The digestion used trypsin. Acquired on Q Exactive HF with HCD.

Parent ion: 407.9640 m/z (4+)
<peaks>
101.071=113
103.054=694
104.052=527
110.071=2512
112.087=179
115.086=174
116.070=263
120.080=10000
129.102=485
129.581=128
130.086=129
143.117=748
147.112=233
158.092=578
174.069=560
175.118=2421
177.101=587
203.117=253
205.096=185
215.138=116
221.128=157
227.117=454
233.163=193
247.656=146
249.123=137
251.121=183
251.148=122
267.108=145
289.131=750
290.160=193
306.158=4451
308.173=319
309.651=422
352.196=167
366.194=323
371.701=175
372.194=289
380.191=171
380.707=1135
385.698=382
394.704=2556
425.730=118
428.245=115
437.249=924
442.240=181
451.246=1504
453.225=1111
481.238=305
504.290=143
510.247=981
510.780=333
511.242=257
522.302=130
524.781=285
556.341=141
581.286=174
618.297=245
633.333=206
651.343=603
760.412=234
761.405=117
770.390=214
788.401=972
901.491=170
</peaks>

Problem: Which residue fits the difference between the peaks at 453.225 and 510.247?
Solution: The difference is 57.022, which corresponds to glycine (G), residue mass 57.021.

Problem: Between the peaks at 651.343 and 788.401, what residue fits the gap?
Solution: The spacing comes out at 137.058. That corresponds to histidine (H), residue mass 137.059.

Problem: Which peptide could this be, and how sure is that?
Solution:
1. GIHTLEHLFAGFMR, 0.99

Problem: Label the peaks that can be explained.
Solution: imm F = 120.080, y2 = 306.158, b7++ = 394.704, imm H = 110.071, y1 = 175.118, b8++ = 451.246, y3 = 453.225, y4 = 510.247, b7 = 788.401, y2-NH3 = 289.131, a2 = 143.117, b6 = 651.343, GF-CO internal = 177.101, y1-NH3 = 158.092, imm M = 104.052, y3++ = 227.117, b7-H2O++ = 385.698, b3 = 308.173, y8-NH3++ = 481.238, b9++ = 524.781, a7 = 760.412, b7-H2O = 770.390, b6-H2O = 633.333, b3-H2O = 290.160, GF internal = 205.096, b8-H2O++ = 442.240, imm R-NH3 = 112.087, y5 = 581.286, LEH internal = 380.191, b8 = 901.491, IHT internal = 352.196, EH internal = 267.108, b5-H2O = 504.290, b5 = 522.302, IH internal = 251.148, TL internal = 215.138